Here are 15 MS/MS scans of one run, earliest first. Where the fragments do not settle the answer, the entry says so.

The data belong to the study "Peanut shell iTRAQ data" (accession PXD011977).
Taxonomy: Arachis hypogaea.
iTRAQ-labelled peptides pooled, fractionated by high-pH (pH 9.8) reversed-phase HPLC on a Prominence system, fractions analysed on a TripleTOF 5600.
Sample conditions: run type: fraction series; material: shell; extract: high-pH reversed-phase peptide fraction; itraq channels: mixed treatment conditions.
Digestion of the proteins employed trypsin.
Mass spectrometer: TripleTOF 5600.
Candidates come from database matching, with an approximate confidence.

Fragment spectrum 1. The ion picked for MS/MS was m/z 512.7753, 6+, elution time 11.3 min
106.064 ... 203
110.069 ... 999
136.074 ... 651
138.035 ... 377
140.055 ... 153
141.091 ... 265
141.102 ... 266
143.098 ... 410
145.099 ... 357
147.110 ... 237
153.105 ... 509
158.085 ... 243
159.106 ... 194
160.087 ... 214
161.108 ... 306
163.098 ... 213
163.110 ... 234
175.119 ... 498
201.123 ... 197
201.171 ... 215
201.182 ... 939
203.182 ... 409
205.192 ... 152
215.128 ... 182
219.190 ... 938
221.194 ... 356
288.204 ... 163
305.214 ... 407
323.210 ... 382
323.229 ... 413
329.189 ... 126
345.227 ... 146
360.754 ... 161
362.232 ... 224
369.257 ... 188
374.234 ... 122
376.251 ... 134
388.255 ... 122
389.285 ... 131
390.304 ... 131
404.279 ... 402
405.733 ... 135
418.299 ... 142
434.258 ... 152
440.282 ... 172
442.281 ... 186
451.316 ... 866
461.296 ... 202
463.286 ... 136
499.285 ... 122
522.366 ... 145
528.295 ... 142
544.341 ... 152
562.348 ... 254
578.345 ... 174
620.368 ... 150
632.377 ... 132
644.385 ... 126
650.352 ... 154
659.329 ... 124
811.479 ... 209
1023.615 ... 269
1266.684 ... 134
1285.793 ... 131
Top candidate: unknown

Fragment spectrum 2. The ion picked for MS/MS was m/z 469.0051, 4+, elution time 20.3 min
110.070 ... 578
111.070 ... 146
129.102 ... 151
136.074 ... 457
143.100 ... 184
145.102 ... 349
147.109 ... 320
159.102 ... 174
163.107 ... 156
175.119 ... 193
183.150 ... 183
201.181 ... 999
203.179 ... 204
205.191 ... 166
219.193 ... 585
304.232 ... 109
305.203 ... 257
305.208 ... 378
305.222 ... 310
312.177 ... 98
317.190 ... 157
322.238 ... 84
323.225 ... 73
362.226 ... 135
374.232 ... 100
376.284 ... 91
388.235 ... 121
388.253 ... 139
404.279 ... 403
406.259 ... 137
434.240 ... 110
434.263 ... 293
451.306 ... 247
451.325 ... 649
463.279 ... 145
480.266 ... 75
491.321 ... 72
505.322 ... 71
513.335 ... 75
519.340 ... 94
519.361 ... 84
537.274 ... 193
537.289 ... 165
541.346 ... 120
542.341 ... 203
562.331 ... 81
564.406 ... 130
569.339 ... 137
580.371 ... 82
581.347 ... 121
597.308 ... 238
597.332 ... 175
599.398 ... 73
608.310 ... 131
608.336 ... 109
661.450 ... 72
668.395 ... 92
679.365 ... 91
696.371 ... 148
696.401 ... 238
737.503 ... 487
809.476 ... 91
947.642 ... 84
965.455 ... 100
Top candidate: no confident match

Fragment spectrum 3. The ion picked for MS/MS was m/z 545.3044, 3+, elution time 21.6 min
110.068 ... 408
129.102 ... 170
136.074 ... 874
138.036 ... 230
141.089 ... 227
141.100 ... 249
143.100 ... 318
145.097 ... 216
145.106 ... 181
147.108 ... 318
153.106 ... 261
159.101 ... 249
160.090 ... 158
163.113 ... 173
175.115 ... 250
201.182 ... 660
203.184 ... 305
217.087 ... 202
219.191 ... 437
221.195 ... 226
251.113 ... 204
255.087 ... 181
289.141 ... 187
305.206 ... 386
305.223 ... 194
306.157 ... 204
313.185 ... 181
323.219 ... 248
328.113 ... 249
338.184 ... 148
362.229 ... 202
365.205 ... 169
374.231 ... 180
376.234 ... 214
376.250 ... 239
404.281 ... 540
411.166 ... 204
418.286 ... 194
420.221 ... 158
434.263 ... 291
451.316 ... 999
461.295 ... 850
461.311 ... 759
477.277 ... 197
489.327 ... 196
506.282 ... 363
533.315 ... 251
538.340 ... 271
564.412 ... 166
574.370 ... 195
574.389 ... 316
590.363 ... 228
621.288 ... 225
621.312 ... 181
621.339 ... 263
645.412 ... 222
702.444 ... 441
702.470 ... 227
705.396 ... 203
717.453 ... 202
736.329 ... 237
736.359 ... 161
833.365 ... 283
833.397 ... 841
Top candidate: [iTRAQ8plex]-VGIAGVPDDTVMR
ID confidence: almost certain, 99%
Modifications: an iTRAQ 8-plex tag on the N-terminus
Cleavages seen: 10 of 12
Ion assignments: 306.157 [y2] | 328.113 [PDD internal] | 404.281 [b1] | 461.295 [b2] | 506.282 [y4] | 574.389 [b3] | 621.312 [y5] | 645.412 [b4] | 702.444 [b5] | 736.329 [y6] | 833.397 [y7]

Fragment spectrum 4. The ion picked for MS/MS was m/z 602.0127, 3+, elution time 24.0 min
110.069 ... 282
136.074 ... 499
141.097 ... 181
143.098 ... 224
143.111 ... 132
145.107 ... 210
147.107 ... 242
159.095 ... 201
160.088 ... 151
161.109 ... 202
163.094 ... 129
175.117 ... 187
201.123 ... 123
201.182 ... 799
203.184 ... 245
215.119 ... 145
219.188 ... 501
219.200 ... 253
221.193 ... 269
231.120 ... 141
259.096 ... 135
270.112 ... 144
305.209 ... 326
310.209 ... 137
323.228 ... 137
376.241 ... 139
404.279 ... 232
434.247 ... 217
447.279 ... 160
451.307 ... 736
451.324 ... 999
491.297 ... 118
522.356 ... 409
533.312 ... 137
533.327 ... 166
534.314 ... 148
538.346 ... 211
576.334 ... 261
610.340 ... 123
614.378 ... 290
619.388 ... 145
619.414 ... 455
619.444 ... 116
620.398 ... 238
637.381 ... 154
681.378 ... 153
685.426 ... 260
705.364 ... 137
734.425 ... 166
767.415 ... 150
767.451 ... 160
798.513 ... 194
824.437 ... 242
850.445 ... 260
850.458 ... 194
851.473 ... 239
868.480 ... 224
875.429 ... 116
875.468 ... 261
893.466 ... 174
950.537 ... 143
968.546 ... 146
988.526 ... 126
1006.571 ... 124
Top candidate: [iTRAQ8plex]-EAAESTLLAYK[iTRAQ8plex]
ID confidence: almost certain, 99%
Modifications: an iTRAQ 8-plex tag on the N-terminus and an iTRAQ 8-plex tag on K11
Cleavages seen: 8 of 10
From protein: 14-3-3 domain-containing protein (Ahy_A04g017085, A0A445D9X7)
Protein's organism: Arachis hypogaea
Ion assignments: 136.074 [immonium Y] | 434.247 [b1] | 451.324 [y1] | 576.334 [b3] | 614.378 [y2] | 685.426 [y3] | 705.364 [b4] | 798.513 [y4] | 875.429 [b6-H2O] | 893.466 [b6] | 988.526 [b7-H2O]

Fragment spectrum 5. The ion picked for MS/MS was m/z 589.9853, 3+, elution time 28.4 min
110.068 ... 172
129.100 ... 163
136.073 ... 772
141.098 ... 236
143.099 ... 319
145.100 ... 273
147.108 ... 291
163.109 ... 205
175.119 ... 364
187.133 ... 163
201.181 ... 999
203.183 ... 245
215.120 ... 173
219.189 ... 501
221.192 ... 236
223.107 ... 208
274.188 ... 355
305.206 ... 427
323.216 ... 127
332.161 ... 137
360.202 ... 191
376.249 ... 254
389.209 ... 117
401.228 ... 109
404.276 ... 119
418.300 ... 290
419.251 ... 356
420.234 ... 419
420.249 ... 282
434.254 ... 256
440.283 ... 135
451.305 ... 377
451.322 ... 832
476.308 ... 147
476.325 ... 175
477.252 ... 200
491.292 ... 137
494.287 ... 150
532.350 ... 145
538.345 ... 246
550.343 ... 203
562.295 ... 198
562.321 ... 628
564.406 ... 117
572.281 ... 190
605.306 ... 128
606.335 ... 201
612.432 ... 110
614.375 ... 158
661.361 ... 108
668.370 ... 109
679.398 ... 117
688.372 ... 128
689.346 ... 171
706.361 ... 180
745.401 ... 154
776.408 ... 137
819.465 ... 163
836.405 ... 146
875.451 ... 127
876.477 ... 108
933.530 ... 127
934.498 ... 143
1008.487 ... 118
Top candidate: [iTRAQ8plex]-AADLGSGFQLDDVR
ID confidence: more likely than not, 70%
Ion assignments: 175.119 [y1] | 274.188 [y2] | 376.249 [b1] | 389.209 [y3] | 562.321 [b3] | 819.465 [b6] | 876.477 [b7]

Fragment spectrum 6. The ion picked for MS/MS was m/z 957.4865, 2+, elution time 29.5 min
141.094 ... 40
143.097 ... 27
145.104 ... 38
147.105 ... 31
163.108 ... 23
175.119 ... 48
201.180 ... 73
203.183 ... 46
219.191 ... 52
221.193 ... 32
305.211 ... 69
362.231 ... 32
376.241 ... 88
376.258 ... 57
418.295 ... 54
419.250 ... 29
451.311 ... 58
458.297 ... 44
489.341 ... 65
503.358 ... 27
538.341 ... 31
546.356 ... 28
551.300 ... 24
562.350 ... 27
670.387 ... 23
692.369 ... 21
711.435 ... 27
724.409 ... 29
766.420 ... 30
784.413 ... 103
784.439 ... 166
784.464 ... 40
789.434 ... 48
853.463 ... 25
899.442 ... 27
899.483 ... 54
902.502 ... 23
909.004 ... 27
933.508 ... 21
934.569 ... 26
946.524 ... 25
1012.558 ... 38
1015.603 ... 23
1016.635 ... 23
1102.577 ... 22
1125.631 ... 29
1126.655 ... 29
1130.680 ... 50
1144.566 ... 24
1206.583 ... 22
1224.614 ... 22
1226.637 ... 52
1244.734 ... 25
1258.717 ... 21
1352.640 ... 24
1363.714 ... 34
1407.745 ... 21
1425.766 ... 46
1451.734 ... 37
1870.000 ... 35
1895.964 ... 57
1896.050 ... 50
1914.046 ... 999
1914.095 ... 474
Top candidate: [iTRAQ8plex]-GTVEGFSHIMFATGR
ID confidence: highly likely, 90%
Modifications: an iTRAQ 8-plex tag on the N-terminus
Cleavages seen: 5 of 14
From protein: Glutathione reductase (Ahy_B06g079905, A0A444YGG9)
Protein's organism: Arachis hypogaea
Ion assignments: 175.119 [y1] | 305.211 [intact tag] | 362.231 [b1] | 551.300 [y5] | 562.350 [b3] | 1206.583 [y11-NH3] | 1352.640 [y12] | 1363.714 [b10] | 1451.734 [y13]

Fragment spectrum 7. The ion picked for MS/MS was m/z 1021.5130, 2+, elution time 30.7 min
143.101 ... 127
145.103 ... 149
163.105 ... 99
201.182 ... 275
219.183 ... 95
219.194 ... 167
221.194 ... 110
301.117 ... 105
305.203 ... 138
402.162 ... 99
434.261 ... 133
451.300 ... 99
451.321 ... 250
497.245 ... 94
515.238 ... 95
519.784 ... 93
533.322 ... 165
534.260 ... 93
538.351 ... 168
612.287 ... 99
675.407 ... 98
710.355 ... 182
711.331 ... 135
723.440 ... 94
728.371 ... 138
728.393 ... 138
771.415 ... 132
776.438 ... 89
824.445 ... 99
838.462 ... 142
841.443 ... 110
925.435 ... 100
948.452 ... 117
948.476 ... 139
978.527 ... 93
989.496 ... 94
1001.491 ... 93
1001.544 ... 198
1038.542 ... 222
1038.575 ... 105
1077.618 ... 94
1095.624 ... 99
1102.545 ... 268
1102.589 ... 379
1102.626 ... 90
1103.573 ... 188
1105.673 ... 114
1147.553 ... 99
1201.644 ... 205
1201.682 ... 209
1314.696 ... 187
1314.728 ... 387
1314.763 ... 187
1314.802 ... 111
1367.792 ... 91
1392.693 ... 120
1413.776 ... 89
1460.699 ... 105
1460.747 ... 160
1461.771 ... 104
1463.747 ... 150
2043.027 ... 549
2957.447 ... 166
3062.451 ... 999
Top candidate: [iTRAQ8plex]-EFC[Carbamidomethyl]IALYLMERHR
ID confidence: more likely than not, 80%
Ion assignments: 434.261 [b1] | 710.355 [y5-H2O] | 711.331 [y5-NH3] | 728.371 [y5] | 824.445 [y6-NH3] | 841.443 [y6] | 1038.575 [b6] | 1201.644 [b7] | 1314.728 [b8] | 1461.771 [y11]

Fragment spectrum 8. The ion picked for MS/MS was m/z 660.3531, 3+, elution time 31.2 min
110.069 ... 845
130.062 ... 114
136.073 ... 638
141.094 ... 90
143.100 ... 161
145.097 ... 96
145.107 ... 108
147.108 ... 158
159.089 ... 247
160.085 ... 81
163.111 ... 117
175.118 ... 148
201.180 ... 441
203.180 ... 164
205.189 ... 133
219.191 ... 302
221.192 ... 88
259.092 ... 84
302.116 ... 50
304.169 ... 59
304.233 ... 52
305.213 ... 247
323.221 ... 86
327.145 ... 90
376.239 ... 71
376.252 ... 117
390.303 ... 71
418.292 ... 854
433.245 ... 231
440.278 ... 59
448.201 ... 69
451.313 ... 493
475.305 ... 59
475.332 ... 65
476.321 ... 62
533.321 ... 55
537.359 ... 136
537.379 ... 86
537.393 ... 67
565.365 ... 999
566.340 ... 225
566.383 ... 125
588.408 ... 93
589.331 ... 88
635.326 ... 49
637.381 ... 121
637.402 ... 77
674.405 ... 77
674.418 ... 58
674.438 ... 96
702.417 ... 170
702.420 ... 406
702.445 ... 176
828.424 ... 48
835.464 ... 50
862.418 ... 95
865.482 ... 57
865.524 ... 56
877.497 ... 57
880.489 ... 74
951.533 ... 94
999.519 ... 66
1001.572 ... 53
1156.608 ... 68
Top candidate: [iTRAQ8plex]-LFHYYAGWADK[iTRAQ8plex]
ID confidence: almost certain, 99%
Modifications: an iTRAQ 8-plex tag on the N-terminus and an iTRAQ 8-plex tag on K11
Cleavages seen: 10 of 10
From protein: aldehyde dehydrogenase (NAD(+)) (Ahy_B01g054897, A0A445AUI1)
Protein's organism: Arachis hypogaea
Ion assignments: 110.069 [immonium H] | 136.073 [immonium Y] | 159.089 [immonium W] | 305.213 [intact tag] | 390.303 [a1] | 418.292 [b1] | 433.245 [b4²⁺] | 451.313 [y1] | 537.379 [a2] | 565.365 [b2] | 566.340 [y2] | 637.381 [y3] | 674.438 [a3] | 702.420 [b3] | 865.482 [b4] | 880.489 [y5] | 951.533 [y6] | 1156.608 [b7]

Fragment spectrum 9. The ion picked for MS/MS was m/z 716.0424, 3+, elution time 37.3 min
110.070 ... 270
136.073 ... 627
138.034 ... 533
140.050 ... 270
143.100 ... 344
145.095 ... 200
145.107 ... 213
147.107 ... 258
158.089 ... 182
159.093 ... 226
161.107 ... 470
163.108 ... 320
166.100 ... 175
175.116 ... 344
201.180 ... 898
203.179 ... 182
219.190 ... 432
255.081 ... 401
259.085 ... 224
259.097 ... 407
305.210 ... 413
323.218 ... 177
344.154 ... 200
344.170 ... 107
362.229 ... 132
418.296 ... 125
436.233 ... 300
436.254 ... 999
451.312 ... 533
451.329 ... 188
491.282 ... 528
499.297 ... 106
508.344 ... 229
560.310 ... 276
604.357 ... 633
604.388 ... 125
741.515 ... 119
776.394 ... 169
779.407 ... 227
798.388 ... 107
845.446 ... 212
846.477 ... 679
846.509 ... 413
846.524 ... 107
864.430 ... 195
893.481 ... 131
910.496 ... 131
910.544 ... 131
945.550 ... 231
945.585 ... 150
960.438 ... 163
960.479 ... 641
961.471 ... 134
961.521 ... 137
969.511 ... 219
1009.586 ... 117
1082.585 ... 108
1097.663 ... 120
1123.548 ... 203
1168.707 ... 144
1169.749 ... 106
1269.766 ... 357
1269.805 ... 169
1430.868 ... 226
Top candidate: [iTRAQ8plex]-MPYTLLYPSSEGGLTGR
ID confidence: highly likely, 90%
Modifications: an iTRAQ 8-plex tag on the N-terminus
Cleavages seen: 7 of 16
Ion assignments: 136.073 [immonium Y] | 175.116 [y1] | 436.254 [b1] | 560.310 [y6] | 776.394 [y8] | 779.407 [b4-H2O] | 910.496 [b5] | 960.479 [y10] | 1123.548 [y11]

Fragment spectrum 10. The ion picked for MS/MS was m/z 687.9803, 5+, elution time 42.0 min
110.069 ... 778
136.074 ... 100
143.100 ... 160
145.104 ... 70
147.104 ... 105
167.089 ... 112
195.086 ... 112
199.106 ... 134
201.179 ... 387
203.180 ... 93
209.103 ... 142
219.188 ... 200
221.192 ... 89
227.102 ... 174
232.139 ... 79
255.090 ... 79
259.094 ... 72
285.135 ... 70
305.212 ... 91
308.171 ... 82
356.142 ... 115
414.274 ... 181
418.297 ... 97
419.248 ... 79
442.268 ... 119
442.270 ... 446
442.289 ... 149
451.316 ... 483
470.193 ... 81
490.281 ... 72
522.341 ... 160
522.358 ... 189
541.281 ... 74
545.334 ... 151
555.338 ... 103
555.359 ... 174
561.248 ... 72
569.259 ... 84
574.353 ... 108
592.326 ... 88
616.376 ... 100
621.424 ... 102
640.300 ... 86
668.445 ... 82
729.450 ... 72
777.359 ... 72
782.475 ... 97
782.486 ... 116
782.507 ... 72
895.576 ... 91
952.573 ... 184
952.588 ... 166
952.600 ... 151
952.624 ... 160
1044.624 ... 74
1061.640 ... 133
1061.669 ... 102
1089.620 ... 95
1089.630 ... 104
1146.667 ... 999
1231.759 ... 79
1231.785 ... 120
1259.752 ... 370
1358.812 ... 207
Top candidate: [iTRAQ8plex]-HILNLGHGIVVGTPEENVAHFFEVAK[iTRAQ8plex]
ID confidence: almost certain, 99%
Modifications: an iTRAQ 8-plex tag on the N-terminus and an iTRAQ 8-plex tag on K26
Cleavages seen: 14 of 25
Ion assignments: 110.069 [immonium H] | 195.086 [GH internal] | 199.106 [TP internal] | 209.103 [AH internal] | 227.102 [PE internal] | 259.094 [EE internal] | 285.135 [HF internal] | 305.212 [intact tag] | 308.171 [LGH internal] | 414.274 [a1] | 442.270 [b1] | 451.316 [y1] | 522.358 [y2] | 545.334 [b7²⁺] | 555.359 [b2] | 561.248 [HFFE internal] | 569.259 [PEENV internal] | 621.424 [y3] | 668.445 [b3] | 729.450 [b11²⁺] | 782.486 [b4] | 895.576 [b5] | 952.588 [b6] | 1089.630 [b7] | 1146.667 [b8] | 1231.759 [a9] | 1259.752 [b9] | 1358.812 [b10]

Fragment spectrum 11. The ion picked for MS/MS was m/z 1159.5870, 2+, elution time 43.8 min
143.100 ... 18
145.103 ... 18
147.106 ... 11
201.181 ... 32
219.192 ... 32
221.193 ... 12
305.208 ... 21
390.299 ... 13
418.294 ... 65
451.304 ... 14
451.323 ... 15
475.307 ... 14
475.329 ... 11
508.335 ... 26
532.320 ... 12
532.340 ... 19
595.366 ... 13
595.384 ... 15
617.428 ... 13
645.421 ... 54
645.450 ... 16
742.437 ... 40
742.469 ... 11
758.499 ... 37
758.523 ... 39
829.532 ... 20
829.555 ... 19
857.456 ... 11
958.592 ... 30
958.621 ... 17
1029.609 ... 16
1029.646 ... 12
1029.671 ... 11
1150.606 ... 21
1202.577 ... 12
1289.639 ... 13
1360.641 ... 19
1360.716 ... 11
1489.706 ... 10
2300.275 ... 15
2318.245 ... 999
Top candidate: [iTRAQ8plex]-LGGLLAEASSEEDFSGK[iTRAQ8plex]
ID confidence: almost certain, 99%
Modifications: an iTRAQ 8-plex tag on the N-terminus and an iTRAQ 8-plex tag on K17
Cleavages seen: 14 of 16
Ion assignments: 390.299 [a1] | 418.294 [b1] | 451.323 [y1] | 475.307 [b2] | 508.335 [y2] | 532.340 [b3] | 595.366 [y3] | 617.428 [a4] | 645.421 [b4] | 742.437 [y4] | 758.499 [b5] | 829.555 [b6] | 857.456 [y5] | 958.592 [b7] | 1029.609 [b8] | 1150.606 [p-H2O²⁺] | 1202.577 [y8] | 1289.639 [y9] | 1360.641 [y10] | 1489.706 [y11]

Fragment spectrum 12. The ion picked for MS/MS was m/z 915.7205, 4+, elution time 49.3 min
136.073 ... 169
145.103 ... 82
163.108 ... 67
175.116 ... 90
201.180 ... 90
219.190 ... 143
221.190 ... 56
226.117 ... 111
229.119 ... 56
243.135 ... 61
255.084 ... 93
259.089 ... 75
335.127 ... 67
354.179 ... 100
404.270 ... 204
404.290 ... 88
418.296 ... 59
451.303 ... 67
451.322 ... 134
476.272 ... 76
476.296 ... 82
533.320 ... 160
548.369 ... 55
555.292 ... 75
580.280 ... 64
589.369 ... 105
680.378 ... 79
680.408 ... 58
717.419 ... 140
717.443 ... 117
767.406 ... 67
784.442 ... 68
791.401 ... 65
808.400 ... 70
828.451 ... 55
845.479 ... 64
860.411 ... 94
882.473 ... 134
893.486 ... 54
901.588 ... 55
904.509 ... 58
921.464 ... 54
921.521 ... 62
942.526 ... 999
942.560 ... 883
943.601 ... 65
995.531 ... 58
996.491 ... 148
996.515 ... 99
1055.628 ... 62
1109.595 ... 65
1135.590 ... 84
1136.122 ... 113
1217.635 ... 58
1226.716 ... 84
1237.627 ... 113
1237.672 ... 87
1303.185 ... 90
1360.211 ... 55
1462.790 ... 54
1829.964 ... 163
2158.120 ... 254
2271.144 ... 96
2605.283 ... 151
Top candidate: [iTRAQ8plex]-VEFSNNLQILDLSHNEIYGNIPQQLTTVR
ID confidence: highly likely, 90%
Modifications: an iTRAQ 8-plex tag on the N-terminus
Cleavages seen: 10 of 28
From protein: Leucine-rich repeat-containing N-terminal plant-type domain-containing protein (Ahy_B03g062141, A0A444ZT34)
Protein's organism: Arachis hypogaea
Ion assignments: 136.073 [immonium Y] | 175.116 [y1] | 354.179 [PQQ internal] | 533.320 [b2] | 589.369 [y5] | 717.419 [y6] | 828.451 [y7-NH3] | 845.479 [y7] | 942.526 [y8] | 1055.628 [y9] | 1136.122 [b17²⁺] | 1217.635 [b18²⁺] | 1237.627 [b19-NH3²⁺] | 1303.185 [b20²⁺] | 2158.120 [b16] | 2605.283 [b20]

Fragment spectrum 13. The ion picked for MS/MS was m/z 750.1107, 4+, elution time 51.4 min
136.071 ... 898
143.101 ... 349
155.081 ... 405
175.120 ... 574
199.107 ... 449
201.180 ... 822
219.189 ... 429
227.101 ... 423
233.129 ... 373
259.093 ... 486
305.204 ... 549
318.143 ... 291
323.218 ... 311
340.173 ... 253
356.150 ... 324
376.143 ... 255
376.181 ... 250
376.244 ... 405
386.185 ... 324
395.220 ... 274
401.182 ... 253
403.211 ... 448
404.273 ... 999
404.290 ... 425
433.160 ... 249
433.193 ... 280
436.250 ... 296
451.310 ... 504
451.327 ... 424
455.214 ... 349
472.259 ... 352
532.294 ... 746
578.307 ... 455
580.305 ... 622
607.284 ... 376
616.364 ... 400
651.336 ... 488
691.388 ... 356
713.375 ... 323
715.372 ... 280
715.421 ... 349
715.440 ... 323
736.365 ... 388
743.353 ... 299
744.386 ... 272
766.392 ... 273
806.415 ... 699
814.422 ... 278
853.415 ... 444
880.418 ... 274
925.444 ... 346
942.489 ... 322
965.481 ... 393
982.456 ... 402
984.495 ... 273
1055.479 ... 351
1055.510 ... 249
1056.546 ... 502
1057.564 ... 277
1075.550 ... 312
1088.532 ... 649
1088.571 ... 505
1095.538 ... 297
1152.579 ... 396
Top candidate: [iTRAQ8plex]-VPDVPMPGVAGGMFSVPYDVAGM[Oxidation]PMR
ID confidence: more likely than not, 70%
Next best: [iTRAQ8plex]-VPDVPM[Oxidation]PGVAGGMFSVPYDVAGMPMR (less likely, 10%); [iTRAQ8plex]-VPDVPMPGVAGGM[Oxidation]FSVPYDVAGMPMR (less likely, 5%)
The doubt is over which residue is modified.
From protein: Polyadenylate-binding protein (Ahy_B10g103251, A0A444X3D0)
Protein's organism: Arachis hypogaea
Ion assignments (best match): 175.120 [y1] | 386.185 [y3-NH3] | 403.211 [y3] | 404.273 [b1] | 616.364 [b3] | 713.375 [y7-CH4SO] | 715.421 [b4] | 743.353 [y13²⁺] | 1055.479 [y9]

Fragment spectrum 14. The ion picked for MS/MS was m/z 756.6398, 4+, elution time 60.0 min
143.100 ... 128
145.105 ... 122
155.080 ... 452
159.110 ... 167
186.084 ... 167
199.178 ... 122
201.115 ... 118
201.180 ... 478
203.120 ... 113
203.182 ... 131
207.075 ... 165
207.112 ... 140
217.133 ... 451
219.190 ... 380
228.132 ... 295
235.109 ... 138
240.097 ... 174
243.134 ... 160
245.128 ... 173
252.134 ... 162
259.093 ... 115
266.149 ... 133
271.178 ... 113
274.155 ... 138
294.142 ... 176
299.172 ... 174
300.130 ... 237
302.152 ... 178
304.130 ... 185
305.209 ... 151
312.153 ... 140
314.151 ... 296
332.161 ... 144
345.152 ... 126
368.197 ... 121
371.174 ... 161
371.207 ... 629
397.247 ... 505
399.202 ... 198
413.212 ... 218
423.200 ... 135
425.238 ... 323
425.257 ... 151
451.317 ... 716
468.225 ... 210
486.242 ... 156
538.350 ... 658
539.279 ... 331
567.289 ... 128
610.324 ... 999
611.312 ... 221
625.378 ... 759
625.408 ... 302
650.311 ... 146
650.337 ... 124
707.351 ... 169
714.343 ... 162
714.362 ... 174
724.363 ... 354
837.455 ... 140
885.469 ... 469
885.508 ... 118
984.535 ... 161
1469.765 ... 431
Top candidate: unassigned

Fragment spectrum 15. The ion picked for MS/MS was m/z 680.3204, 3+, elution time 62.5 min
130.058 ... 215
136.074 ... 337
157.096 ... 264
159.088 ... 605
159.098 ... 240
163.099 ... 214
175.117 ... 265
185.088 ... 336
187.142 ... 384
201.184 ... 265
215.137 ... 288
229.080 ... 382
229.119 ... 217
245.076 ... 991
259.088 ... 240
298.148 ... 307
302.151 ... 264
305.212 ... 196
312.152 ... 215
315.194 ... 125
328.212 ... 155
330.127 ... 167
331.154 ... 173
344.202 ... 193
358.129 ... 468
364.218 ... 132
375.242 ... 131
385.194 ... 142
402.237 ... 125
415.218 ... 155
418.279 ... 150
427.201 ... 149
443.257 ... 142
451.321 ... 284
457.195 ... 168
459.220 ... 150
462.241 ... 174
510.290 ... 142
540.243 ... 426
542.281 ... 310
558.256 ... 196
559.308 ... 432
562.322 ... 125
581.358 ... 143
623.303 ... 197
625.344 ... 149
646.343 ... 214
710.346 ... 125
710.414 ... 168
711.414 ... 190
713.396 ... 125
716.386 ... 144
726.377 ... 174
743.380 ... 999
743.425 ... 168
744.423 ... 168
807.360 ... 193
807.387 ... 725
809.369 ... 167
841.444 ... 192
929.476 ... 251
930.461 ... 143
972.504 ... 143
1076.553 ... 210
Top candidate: [Acetyl]-ADEVTLLDFWPSPFGM[Oxidation]R
ID confidence: highly likely, 90%
Modifications: acetylation on the N-terminus and oxidation on M16
Cleavages seen: 6 of 16
Ion assignments: 175.117 [y1] | 229.080 [b2] | 312.152 [y5²⁺] | 330.127 [a3] | 358.129 [b3] | 457.195 [b4] | 623.303 [y5] | 807.387 [y7]